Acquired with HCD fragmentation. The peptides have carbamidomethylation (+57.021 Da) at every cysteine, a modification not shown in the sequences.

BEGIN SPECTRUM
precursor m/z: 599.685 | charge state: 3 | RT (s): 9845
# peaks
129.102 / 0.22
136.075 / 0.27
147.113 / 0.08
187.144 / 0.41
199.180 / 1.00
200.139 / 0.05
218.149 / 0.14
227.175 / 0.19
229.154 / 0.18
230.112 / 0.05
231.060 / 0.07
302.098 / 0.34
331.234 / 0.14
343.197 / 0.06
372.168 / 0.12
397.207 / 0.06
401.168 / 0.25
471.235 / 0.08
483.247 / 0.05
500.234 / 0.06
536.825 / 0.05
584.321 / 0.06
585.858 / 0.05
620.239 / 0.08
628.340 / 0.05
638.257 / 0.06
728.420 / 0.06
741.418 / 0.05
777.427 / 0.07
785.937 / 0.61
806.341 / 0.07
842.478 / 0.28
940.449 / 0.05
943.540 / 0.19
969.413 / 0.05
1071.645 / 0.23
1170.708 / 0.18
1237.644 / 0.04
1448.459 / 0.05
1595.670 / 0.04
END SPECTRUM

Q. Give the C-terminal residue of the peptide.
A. Lysine (K)

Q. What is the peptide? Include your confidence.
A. LIDDAVVKDEALAILAK
Confidence in the match: almost certain, 99%
Lower-ranked matches: none

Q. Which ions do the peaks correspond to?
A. [(147.113, "y_1"), (218.149, "y_2"), (331.234, "y_3"), (943.540, "y_9"), (1071.645, "y_10"), (1170.708, "y_11"), (585.858, "y_11^2+"), (728.420, "y_14^2+"), (785.937, "y_15^2+"), (842.478, "y_16^2+"), (227.175, "b_2"), (129.102, "y_1-H2O"), (200.139, "y_2-H2O"), (777.427, "y_15-NH3^2+"), (199.180, "a_2"), (231.060, "int. DD"), (302.098, "int. DDA"), (343.197, "int. VKD"), (401.168, "int. DDAV")]

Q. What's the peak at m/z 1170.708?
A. It is y_11 at m/z 1170.708: the last 11 residues (VKDEALAILAK), charge 1+.